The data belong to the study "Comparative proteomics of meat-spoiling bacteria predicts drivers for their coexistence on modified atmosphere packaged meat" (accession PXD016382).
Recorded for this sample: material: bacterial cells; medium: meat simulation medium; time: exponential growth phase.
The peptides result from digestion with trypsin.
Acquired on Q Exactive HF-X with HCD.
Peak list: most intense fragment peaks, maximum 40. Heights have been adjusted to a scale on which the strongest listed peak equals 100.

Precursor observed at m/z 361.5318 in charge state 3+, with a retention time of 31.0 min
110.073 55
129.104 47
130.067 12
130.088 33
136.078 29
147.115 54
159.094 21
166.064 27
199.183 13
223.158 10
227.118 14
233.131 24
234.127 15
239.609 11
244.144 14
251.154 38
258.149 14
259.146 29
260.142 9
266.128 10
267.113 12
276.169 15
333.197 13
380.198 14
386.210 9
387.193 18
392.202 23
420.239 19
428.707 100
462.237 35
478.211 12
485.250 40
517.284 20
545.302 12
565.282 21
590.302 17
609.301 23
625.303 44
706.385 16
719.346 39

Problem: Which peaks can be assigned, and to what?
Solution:
m/z 147.115: y1 +K
m/z 590.302: y4 +WQE
m/z 719.346: y5 +E
m/z 428.707: y6++ +H
m/z 485.250: y7++ +I
m/z 129.104: y1-H2O
m/z 130.088: y1-NH3
m/z 258.149: y2-H2O
m/z 386.210: y3-H2O
m/z 387.193: y3-NH3
m/z 199.183: a2
m/z 223.158: int IH-CO
m/z 251.154: int IH
m/z 267.113: int HE
m/z 380.198: int IHE
m/z 110.073: imm(H)
m/z 159.094: imm(W)

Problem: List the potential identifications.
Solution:
1) LIHEWQEK, probability 0.99

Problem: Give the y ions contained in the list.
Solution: y1, y4, y5, y6 and y7.

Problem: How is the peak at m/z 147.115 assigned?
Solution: It is y1 at m/z 147.115: the last residue (K), charge 1+.

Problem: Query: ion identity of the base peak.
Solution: At m/z 428.707: y6++, corresponding to the last 6 residues (HEWQEK), charge 2+.

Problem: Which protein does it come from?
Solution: tRNA (guanine-N(1)-)-methyltransferase (trmD, A0A7Z8CY75, Carnobacterium divergens), residues 203 to 210.